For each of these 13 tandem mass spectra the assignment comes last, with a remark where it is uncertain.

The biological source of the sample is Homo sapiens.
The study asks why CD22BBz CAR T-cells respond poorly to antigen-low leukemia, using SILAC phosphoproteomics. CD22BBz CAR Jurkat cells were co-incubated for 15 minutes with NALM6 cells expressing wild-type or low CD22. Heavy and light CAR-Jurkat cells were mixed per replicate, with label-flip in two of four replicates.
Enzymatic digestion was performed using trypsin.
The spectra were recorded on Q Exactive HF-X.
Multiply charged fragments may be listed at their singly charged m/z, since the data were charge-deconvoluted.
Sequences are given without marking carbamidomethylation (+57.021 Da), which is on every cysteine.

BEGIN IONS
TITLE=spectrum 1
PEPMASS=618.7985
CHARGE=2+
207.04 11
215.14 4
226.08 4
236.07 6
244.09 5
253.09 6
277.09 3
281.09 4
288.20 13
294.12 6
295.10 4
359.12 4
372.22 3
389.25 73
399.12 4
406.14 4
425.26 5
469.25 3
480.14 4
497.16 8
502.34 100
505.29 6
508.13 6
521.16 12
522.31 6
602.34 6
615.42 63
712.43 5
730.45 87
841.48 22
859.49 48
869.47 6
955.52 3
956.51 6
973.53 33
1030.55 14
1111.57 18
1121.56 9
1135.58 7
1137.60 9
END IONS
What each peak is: no ion series assigned
First choice: not identified
Measured neutral mass: 1235.582 Da

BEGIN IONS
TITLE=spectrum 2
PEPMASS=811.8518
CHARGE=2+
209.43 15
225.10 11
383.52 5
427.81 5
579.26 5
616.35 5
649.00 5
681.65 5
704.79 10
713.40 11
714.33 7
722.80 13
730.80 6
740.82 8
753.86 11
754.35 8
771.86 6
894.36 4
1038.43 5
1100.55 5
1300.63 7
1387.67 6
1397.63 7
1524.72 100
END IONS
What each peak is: no ion series assigned
First choice: no reliable match
Measured neutral mass: 1621.689 Da

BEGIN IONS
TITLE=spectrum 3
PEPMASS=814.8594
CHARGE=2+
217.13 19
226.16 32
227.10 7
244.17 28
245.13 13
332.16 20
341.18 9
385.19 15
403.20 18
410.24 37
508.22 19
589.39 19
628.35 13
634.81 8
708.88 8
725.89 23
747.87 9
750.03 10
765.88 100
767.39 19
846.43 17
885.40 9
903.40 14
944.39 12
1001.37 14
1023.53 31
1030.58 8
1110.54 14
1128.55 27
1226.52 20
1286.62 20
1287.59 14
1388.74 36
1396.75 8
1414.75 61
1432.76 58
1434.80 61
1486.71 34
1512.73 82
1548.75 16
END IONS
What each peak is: no ion series assigned
First choice: no reliable match
Measured neutral mass: 1627.704 Da

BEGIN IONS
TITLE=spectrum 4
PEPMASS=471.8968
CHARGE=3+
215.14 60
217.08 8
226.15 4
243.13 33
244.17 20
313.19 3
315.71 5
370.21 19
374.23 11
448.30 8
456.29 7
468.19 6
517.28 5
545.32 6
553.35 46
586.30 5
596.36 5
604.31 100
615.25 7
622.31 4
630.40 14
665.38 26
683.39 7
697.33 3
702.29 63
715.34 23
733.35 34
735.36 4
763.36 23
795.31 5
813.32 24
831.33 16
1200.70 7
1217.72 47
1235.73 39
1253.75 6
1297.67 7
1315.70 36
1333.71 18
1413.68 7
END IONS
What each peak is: no ion series assigned
First choice: no confident match
Measured neutral mass: 1412.669 Da

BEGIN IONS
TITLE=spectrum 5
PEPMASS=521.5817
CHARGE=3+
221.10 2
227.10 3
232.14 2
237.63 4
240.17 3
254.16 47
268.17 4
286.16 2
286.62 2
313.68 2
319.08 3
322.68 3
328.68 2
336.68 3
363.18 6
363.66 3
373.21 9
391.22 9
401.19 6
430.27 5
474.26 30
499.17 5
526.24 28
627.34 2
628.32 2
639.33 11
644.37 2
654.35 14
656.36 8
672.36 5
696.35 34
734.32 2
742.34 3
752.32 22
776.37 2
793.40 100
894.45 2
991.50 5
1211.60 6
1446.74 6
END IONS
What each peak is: no ion series assigned
First choice: no confident match
Measured neutral mass: 1561.723 Da

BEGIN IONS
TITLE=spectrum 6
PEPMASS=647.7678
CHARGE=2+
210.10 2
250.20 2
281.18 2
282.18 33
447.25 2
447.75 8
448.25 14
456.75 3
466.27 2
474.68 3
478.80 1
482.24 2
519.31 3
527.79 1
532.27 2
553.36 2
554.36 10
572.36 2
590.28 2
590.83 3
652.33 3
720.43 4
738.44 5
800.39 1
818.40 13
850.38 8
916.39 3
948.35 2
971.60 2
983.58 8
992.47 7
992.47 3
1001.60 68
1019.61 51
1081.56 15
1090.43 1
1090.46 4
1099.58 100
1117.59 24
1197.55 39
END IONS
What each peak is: no ion series assigned
First choice: no peptide assigned
Measured neutral mass: 1293.521 Da

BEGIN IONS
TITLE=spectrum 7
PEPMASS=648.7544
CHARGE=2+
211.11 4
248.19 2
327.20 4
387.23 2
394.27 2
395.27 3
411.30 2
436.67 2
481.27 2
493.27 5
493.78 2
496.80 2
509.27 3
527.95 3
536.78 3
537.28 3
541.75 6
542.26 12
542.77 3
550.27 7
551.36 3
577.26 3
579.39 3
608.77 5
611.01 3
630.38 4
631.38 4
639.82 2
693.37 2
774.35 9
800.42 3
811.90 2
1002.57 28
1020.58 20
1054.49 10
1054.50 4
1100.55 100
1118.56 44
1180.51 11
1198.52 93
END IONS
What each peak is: no ion series assigned
First choice: none found
Measured neutral mass: 1295.494 Da

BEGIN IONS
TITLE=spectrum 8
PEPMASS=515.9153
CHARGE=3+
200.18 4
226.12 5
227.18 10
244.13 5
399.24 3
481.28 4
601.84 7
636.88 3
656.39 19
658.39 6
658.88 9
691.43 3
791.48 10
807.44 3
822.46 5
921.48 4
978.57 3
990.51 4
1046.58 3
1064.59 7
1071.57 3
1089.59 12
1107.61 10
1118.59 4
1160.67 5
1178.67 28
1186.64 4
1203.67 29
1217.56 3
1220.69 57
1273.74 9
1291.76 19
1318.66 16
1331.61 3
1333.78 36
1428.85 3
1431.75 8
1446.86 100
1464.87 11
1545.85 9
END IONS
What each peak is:
y(11)-H3PO4: 1178.67
First choice: PGDGLLRS[Phospho]SSSYVK [25%]; EPQVPDPLLS[Phospho]SQR [20%]; EPQVPDPLLSS[Phospho]QR [10%]; none of these [45%]
Measured neutral mass: 1544.724 Da

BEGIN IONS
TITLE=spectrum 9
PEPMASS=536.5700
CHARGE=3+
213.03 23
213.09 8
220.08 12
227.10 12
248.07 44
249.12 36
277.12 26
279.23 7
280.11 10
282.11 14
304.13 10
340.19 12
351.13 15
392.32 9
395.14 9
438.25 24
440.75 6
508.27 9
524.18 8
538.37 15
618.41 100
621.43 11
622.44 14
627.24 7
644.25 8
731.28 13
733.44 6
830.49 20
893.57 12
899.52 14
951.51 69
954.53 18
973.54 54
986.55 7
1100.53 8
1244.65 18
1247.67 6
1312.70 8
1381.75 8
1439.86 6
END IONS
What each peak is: no ion series assigned
First choice: unidentified
Measured neutral mass: 1606.688 Da

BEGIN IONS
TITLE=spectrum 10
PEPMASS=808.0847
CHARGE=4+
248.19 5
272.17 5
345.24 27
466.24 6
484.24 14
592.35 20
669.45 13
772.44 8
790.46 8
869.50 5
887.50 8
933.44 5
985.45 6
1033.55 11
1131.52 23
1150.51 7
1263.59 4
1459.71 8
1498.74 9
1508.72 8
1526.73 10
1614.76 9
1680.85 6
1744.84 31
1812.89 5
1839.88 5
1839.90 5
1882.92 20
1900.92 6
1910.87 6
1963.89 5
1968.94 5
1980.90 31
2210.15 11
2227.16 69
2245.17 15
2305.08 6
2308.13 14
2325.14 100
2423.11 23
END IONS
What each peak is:
y(11): 1150.51
y(12) +I: 1263.59
y(14) +PV: 1459.71
y(17) +PST: 1744.84
y(17)-CH4SO: 1680.85
First choice: S[Phospho]HMSGS[Phospho]PGPGGSNTAPSTPVIGGSDKPGM[Oxidation]EEK [15%]; SHMS[Phospho]GS[Phospho]PGPGGSNTAPSTPVIGGSDKPGM[Oxidation]EEK [5%]; SHMSGS[Phospho]PGPGGSNT[Phospho]APSTPVIGGSDKPGM[Oxidation]EEK [5%]; SHMSGS[Phospho]PGPGGS[Phospho]NTAPSTPVIGGSDKPGM[Oxidation]EEK [5%]; none of these [70%]
Measured neutral mass: 3228.310 Da

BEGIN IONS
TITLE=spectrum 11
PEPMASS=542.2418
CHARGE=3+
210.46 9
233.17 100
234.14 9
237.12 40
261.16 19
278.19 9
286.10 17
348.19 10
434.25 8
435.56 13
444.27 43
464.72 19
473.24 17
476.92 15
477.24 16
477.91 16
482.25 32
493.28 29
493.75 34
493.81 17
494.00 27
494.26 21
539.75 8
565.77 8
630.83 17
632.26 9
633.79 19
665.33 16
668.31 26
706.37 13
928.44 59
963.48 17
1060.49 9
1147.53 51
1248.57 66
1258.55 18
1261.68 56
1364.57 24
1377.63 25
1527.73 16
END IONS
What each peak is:
y(2) +SK: 234.14
y(3) +N: 348.19
y(6) +TKE: 706.37
y(11)(2+): 632.26
y(12) +T: 1364.57
b(2) +LF: 261.16
y(9)-H3PO4: 963.48
y(9)-H3PO4(2+): 482.25
y(10)-H3PO4(2+): 539.75
y(12)-H3PO4(2+): 633.79
a(2): 233.17
int(TKEN): 473.24
First choice: LFTSDSS[Phospho]TTKENSK [45%]; LFTSDS[Phospho]STTKENSK [35%]; LFTSDSST[Phospho]TKENSK [20%]
Measured neutral mass: 1623.704 Da

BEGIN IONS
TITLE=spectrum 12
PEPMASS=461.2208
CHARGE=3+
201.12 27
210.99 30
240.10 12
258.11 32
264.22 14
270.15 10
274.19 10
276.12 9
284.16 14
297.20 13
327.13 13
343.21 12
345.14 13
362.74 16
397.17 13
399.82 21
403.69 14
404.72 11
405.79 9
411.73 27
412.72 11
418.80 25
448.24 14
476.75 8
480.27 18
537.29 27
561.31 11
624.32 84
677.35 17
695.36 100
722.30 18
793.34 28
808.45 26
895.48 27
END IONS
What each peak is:
y(2) +VR: 274.19
y(6): 722.30
y(7) +A: 793.34
y(7)(2+): 397.17
b(2) +LS: 201.12
y(3)-H3PO4: 343.21
y(4)-H3PO4: 480.27
y(5)-H3PO4: 537.29
y(6)-H3PO4: 624.32
y(7)-H3PO4: 695.36
y(8)-H3PO4: 808.45
y(8)-H3PO4(2+): 404.72
y(9)-H3PO4: 895.48
y(9)-H3PO4(2+): 448.24
b(3)-H2O: 270.15
int(SST-H2O): 258.11
int(SST): 276.12
First choice: LSSTSLASGHS[Phospho]VR [99%]
PTMs: phosphorylation on S11
Measured neutral mass: 1380.641 Da
Order not shown by the fragments: L1-S2, S3-L6, S8-S11, V12-R13

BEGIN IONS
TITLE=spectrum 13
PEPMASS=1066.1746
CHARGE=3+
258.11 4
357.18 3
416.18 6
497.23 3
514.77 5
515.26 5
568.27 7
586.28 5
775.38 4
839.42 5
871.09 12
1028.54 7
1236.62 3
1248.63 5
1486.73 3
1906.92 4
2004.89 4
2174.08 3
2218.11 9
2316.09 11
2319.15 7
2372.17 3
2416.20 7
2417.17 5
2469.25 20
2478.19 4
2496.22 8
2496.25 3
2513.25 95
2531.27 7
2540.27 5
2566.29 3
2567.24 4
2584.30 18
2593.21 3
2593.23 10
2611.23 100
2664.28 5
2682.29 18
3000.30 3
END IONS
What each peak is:
y(7): 775.38
y(9) +PR: 1028.54
y(9)(2+): 514.77
y(18): 2004.89
y(21) +PLT: 2316.09
y(22) +T: 2417.17
y(24) +PP: 2611.23
y(25) +A: 2682.29
b(4): 416.18
b(6) +VA: 586.28
y(18)-H3PO4: 1906.92
y(21)-H3PO4: 2218.11
y(22)-H3PO4: 2319.15
y(23)-H3PO4: 2416.20
y(23)-H2O: 2496.22
y(24)-H3PO4: 2513.25
y(24)-H2O: 2593.23
y(25)-H3PO4: 2584.30
y(25)-H2O: 2664.28
b(5)-H2O: 497.23
b(6)-H2O: 568.27
int(QE): 258.11
int(QEV): 357.18
First choice: GTQEVAPPTPLTPTSHTANTS[Phospho]PRPVSGMER [60%]; GTQEVAPPTPLTPTS[Phospho]HTANTSPRPVSGMER [10%]; GTQEVAPPTPLTPTSHT[Phospho]ANTSPRPVSGMER [5%]; none of these [25%]
Measured neutral mass: 3195.502 Da